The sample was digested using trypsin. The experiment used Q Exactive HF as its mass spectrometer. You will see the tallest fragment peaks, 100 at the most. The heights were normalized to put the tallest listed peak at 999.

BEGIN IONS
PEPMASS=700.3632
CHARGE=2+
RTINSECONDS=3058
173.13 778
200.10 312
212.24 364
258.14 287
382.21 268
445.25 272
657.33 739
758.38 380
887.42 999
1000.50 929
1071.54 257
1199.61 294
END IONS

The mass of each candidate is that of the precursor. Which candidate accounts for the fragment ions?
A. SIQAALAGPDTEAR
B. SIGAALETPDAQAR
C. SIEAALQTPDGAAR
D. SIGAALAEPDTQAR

B, sequence SIGAALETPDAQAR. Matched b and y fragment ions: 3 for A, 8 for B, 1 for C and 5 for D.

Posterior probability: 0.99
Annotation: 173.13 -> a2; 200.10 -> int. AQ; 258.14 -> b3; 382.21 -> b5-H2O; 445.25 -> y4; 657.33 -> y6; 758.38 -> y7; 887.42 -> y8; 1000.50 -> y9; 1071.54 -> y10; 1199.61 -> y12